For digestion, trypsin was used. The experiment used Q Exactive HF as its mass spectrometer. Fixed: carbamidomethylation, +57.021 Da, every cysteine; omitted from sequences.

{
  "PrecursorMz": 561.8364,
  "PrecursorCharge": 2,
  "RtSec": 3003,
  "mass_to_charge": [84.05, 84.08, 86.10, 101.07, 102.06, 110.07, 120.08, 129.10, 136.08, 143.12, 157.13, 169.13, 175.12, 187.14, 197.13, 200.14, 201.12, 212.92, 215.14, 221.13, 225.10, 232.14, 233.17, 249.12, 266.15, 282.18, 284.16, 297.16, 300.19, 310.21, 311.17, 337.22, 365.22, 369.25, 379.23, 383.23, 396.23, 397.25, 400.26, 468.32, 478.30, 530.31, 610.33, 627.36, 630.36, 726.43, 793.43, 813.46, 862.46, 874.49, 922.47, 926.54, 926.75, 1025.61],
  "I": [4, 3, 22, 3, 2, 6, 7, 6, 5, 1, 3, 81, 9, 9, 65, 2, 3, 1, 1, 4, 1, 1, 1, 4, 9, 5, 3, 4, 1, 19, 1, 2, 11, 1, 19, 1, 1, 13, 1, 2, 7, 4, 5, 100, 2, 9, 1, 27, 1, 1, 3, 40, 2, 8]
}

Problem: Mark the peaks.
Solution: y7 627.36 | a2 169.13 | b2 197.13 | y10 926.54 | y9 813.46 | L/I immonium 86.10 | b3 310.21 | b4-H2O 379.23 | b4 397.25 | y8 726.43 | y1 175.12 | int SVP-H2O 266.15 | y11 1025.61 | b5-H2O 478.30 | y7-NH3 610.33 | int VLS-H2O 282.18 | y6 530.31 | int PGAA 297.16 | int SVP 284.16 | int LS 201.12 | int PGAAV 396.23 | y2 232.14 | a4 369.25 | int VLS 300.19

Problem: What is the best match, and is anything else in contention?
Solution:
#1 PVLSVPGAAVGR | 99%